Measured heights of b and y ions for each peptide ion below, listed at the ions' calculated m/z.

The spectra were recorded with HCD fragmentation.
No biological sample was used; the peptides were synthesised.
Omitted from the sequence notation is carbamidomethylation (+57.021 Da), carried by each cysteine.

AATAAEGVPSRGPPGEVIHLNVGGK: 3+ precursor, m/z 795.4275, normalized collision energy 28
143.081; 9 b2
147.113; 12 y1
244.129; 19 b3
261.156; 5 y3
315.166; 15 b4
386.203; 10 b5
474.267; 10 y5
515.246; 5 b6
572.267; 6 b7
583.302; 5 b13^2+
671.336; 8 b8
724.410; 7 y7
768.389; 9 b9
774.394; 10 b17^2+
857.473; 100 y17^2+
899.466; 9 b19^2+
907.008; 16 y18^2+
935.518; 67 y19^2+
1000.040; 55 y20^2+
1035.558; 44 y21^2+
1071.077; 9 y22^2+

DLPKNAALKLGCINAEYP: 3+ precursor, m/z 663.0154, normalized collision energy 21
116.071; 55 y1
229.118; 5 b2
279.134; 25 y2
697.895; 3 b13^2+
754.916; 7 b14^2+
790.435; 8 b15^2+
823.467; 7 b8
854.956; 100 b16^2+
879.964; 2 y16^2+
936.488; 87 b17^2+
936.506; 87 y17^2+

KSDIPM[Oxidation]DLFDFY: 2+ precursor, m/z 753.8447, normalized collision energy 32
182.081; 78 y1
216.134; 6 b2
329.150; 53 y2
331.161; 16 b3
402.184; 17 b7^2+
444.245; 100 b4
688.333; 15 b6
803.360; 50 b7
916.444; 37 b8
1063.513; 30 b9
1178.540; 75 b10
1325.608; 7 b11

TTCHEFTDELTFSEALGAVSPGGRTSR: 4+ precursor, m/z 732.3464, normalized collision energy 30
175.119; 9 y1
203.103; 1 b2
365.701; 5 y7^2+
409.217; 6 y8^2+
458.752; 9 y9^2+
494.270; 14 y10^2+
496.693; 4 b8^2+
500.192; 2 b4
522.781; 100 y11^2+
561.214; 9 b9^2+
579.323; 55 y12^2+
614.841; 54 y13^2+
617.756; 3 b10^2+
629.235; 5 b5
668.280; 11 b11^2+
679.363; 31 y14^2+
722.879; 66 y15^2+
730.395; 4 y7
741.814; 1 b12^2+
776.303; 9 b6
796.413; 50 y16^2+
817.427; 4 y8
846.937; 35 y17^2+
877.351; 6 b7
903.479; 6 y18^2+
968.000; 3 y19^2+
992.378; 9 b8
1121.420; 20 b9
1234.505; 7 b10
1335.552; 5 b11

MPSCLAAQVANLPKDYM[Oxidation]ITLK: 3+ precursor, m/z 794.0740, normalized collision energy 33
147.113; 45 y1
229.101; 16 b2
260.197; 39 y2
316.133; 25 b3
361.245; 34 y3
474.329; 9 y4
476.163; 20 b4
562.805; 44 y9^2+
660.284; 13 b6
676.368; 12 y11^2+
711.887; 17 y12^2+
731.321; 17 b7
761.421; 14 y13^2+
784.427; 18 y6
825.450; 9 y14^2+
859.380; 41 b8
860.969; 38 y15^2+
896.487; 50 y16^2+
899.454; 21 y7
953.029; 21 y17^2+
958.448; 12 b9
1027.549; 11 y8
1076.561; 17 y19^2+
1124.602; 100 y9
1237.686; 12 y10
1256.613; 13 b12
1351.729; 13 y11
1422.766; 18 y12

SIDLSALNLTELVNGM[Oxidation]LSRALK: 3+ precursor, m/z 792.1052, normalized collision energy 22
201.123; 38 b2
316.150; 40 b3
429.234; 14 b4
516.266; 9 b5
587.304; 6 b6
700.388; 2 b7
724.401; 6 y13^2+
780.943; 4 y14^2+
837.964; 24 y15^2+
894.506; 33 y16^2+
930.025; 37 y17^2+
973.541; 80 y18^2+
1030.083; 21 y19^2+
1087.596; 100 y20^2+

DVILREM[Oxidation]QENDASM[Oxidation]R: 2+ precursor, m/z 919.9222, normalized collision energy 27
175.119; 25 y1
215.103; 8 b2
328.187; 13 b3
441.271; 5 b4
480.223; 100 y4
597.372; 9 b5
709.293; 11 y6
726.414; 9 b6
862.409; 76 y14^2+
873.450; 6 b7
1244.594; 5 b10
1359.621; 31 b11

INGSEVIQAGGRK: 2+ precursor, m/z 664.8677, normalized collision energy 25
147.113; 22 y1
228.134; 37 b2
417.257; 30 y4
488.294; 32 y5
501.230; 14 b5
551.304; 62 y11^2+
591.815; 14 b12^2+
600.299; 28 b6
608.326; 100 y12^2+
616.353; 77 y6
729.437; 59 y7
828.505; 35 y8
957.548; 37 y9
969.500; 11 b10
1101.601; 59 y11

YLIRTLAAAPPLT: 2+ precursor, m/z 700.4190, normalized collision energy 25
120.066; 1 y1
233.150; 1 y2
277.155; 1 b2
330.202; 5 y3
427.255; 100 y4
451.777; 1 b8^2+
487.295; 5 b9^2+
498.292; 10 y5
535.821; 11 b10^2+
546.340; 1 b4
562.345; 1 y11^2+
569.329; 2 y6
584.348; 8 b11^2+
640.366; 1 y7
640.890; 4 b12^2+
760.472; 3 b6
831.509; 4 b7
902.546; 15 b8
973.583; 98 b9
1010.599; 1 y10
1070.636; 3 b10
1123.683; 1 y11

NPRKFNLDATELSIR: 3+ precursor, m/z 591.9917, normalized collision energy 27
175.119; 34 y1
288.203; 7 y2
322.187; 5 b5^2+
368.204; 7 b3
375.235; 36 y3
379.209; 15 b6^2+
435.751; 31 b7^2+
488.319; 70 y4
493.264; 97 b8^2+
496.299; 7 b4
509.282; 9 y9^2+
528.783; 39 b9^2+
579.307; 20 b10^2+
617.362; 72 y5
643.367; 8 b5
643.828; 37 b11^2+
700.370; 11 b12^2+
718.409; 100 y6
757.410; 11 b6
789.446; 80 y7
830.462; 6 y14^2+
904.473; 74 y8
985.521; 8 b8
1017.557; 13 y9

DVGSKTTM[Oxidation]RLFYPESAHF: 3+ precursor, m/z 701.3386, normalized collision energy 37
166.086; 18 y1
215.103; 39 b2
244.129; 4 b5^2+
272.124; 17 b3
303.145; 100 y2
344.158; 6 y6^2+
359.156; 7 b4
374.182; 11 y3
461.214; 13 y4
487.251; 2 b5
588.299; 5 b6
590.257; 3 y5
626.821; 4 b11^2+
687.310; 34 y6
689.346; 4 b7
708.353; 8 b12^2+
757.858; 5 y12^2+
808.382; 10 y13^2+
821.401; 5 b14^2+
850.373; 10 y7
864.917; 6 b15^2+
944.457; 7 y16^2+

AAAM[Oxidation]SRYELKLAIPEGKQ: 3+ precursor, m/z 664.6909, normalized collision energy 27
143.081; 13 b2
147.076; 39 y1
214.119; 5 b3
275.171; 8 y2
279.648; 2 y5^2+
332.193; 20 y3
361.154; 4 b4
448.700; 3 b8^2+
461.235; 3 y4
492.298; 4 y9^2+
505.242; 4 b9^2+
548.840; 8 y10^2+
558.288; 100 y5
569.290; 12 b10^2+
604.287; 3 b6
625.832; 37 b11^2+
661.350; 34 b12^2+
671.372; 19 y6
717.892; 24 b13^2+
742.409; 22 y7
766.419; 3 b14^2+
830.940; 12 b15^2+
855.493; 19 y8
859.451; 8 b16^2+
896.393; 26 b8
923.498; 10 b17^2+
1009.477; 42 b9
1137.572; 6 b10

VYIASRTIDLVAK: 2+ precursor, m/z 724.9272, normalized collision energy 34
147.113; 53 y1
218.150; 100 y2
263.139; 49 b2
317.218; 17 y3
376.223; 10 b3
396.224; 1 b7^2+
430.302; 28 y4
447.260; 3 b4
452.766; 1 b8^2+
501.801; 1 y9^2+
510.280; 20 b9^2+
537.319; 2 y10^2+
545.329; 4 y5
566.822; 6 b10^2+
593.861; 9 y11^2+
616.356; 1 b11^2+
658.413; 1 y6
675.393; 11 y12^2+
690.393; 4 b6
759.461; 2 y7
791.441; 3 b7
904.525; 5 b8
915.562; 1 y8
1002.594; 6 y9
1019.552; 99 b9
1073.631; 14 y10
1132.636; 65 b10
1186.715; 15 y11
1231.704; 42 b11
1302.742; 22 b12
1349.779; 2 y12